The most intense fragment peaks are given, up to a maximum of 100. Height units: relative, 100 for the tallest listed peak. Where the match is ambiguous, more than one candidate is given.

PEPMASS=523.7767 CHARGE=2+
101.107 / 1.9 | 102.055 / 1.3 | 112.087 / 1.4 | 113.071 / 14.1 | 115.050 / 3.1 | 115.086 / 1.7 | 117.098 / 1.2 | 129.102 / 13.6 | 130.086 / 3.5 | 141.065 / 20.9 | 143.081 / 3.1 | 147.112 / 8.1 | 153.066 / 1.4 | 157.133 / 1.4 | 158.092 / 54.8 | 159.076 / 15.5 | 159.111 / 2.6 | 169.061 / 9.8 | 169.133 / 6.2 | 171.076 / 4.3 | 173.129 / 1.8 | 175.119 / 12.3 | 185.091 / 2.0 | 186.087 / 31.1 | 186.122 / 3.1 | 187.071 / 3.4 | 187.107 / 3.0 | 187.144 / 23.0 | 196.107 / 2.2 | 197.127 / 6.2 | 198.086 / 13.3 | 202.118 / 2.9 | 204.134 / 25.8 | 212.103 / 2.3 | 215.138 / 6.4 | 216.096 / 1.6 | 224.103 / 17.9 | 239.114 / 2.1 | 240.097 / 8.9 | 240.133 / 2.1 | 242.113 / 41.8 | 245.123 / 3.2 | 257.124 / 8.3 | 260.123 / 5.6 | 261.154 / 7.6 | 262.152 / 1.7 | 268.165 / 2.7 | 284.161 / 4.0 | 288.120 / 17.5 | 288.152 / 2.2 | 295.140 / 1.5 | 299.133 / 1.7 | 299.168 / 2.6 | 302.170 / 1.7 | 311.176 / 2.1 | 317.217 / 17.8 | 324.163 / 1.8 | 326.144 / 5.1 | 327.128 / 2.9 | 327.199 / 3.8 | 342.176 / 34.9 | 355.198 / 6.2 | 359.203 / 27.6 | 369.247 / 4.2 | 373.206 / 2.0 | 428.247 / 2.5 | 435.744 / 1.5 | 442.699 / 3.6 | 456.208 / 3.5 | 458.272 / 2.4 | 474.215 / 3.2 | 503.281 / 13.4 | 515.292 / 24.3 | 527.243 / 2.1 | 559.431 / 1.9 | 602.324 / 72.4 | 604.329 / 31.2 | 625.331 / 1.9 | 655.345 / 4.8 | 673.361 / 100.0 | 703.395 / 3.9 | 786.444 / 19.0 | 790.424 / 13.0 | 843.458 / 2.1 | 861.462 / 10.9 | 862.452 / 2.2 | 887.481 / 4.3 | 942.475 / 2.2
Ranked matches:
1) NAASVTGEIGK	0.99
Formula: C43H75N13O17
Theoretical neutral mass: 1045.5404 Da
Precursor mass error: -1.5 ppm
Backbone bonds with an ion: 8 of 10
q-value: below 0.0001
Protein match: Methyl-accepting transducer domain-containing protein (HMPREF9195_01972, A0AA87NPC6)
Precursor neutral mass: 1045.539 Da
Ions assigned:
- 101.107: imm(K)
- 102.055: imm(E)
- 129.102: y1-H2O
- 130.086: y1-NH3
- 147.112: y1
- 158.092: a2
- 169.061: b2-NH3
- 186.087: b2
- 186.122: y2-H2O
- 187.107: y2-NH3
- 204.134: y2
- 239.114: b3-H2O
- 240.097: b3-NH3
- 257.124: b3
- 288.120: TGE internal
- 288.152: SVT internal
- 317.217: y3
- 326.144: b4-H2O
- 327.128: b4-NH3
- 428.247: y4-H2O
- 503.281: y5
- 527.243: b6-NH3
- 604.329: y6
- 703.395: y7
- 790.424: y8
- 843.458: y9-H2O
- 861.462: y9
Likely interfering peptide: ASTLASGVPSR [z=2] - b2 159.076, y1 175.119, b3 260.123, y2 262.152, y3 359.203, b4 373.206, y4 458.272, y5 515.292, y6 602.324, y7 673.361, y8 786.444

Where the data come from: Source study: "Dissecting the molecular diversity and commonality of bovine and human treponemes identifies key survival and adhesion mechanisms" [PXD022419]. Experimental condition: material: cell pellet. Cleavage enzyme: trypsin. Recorded on Q Exactive.